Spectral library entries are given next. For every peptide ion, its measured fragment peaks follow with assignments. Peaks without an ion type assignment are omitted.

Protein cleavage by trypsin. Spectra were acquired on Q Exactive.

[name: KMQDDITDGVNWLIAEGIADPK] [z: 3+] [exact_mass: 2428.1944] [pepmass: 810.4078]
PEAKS
129.1026,26 "y1-H2O"
130.0865,5 "y1-NH3"
159.0918,100 "imm. W"
185.1288,7 "internal-IA"
226.1559,6 "y2-H2O"
244.1657,93 "y2"
273.1335,7 "internal-NW-CO"
301.1316,9 "internal-NW"
359.1963,7 "y3"
371.1912,6 "internal-IAEG"
600.3324,6 "y6"
618.2594,6 "b5"
729.3778,9 "y7"
800.4106,17 "y8"
913.4942,40 "y9"
947.4136,5 "b8"
1004.4377,8 "b9"
1103.5029,12 "b10"
1217.5327,32 "b11"
Conf.: 99%

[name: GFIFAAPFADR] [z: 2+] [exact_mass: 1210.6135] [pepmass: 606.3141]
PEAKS
120.0806,100 "imm. F"
169.0970,5 "internal-AP"
175.1184,66 "y1"
177.1016,47 "a2"
191.1175,7 "internal-FA-CO"
205.0966,30 "b2"
217.1323,14 "internal-PF-CO"
219.1126,11 "internal-FA"
233.1631,16 "internal-FI-CO"
245.1280,7 "internal-PF"
261.1592,9 "internal-FI"
316.1639,14 "internal-APF"
318.1794,10 "b3"
431.1898,10 "internal-PFAD"
508.2437,4 "y4"
588.2750,16 "y5-NH3"
676.3374,37 "y6"
747.3739,73 "y7"
894.4438,72 "y8"
1007.5295,6 "y9"
Conf.: 99%

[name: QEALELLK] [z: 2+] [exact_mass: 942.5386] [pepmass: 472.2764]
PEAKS
101.0698,13 "a1"
102.0551,23 "imm. E"
129.1020,97 "y1-H2O"
130.0860,71 "y1-NH3"
147.1123,100 "y1"
157.1331,33 "internal-AL-CO"
173.0917,16 "internal-EA-CO"
185.1280,34 "internal-AL"
201.0867,19 "internal-EA"
215.1387,18 "internal-LE-CO"
230.1123,12 "a2"
240.0966,24 "b2-H2O"
241.0808,21 "b2-NH3"
243.1333,47 "internal-LE"
260.1962,48 "y2"
311.1346,19 "b3-H2O"
312.1155,11 "b3-NH3"
314.1701,44 "internal-EAL"
356.2167,18 "internal-LEL"
373.2797,27 "y3"
424.2177,22 "b4-H2O"
425.2020,17 "b4-NH3"
427.2547,19 "internal-ALEL"
484.3132,15 "y4-H2O"
502.3221,43 "y4"
553.2595,92 "b5-H2O"
615.4081,22 "y5"
666.3447,53 "b6-H2O"
686.4453,30 "y6"
Conf.: 99%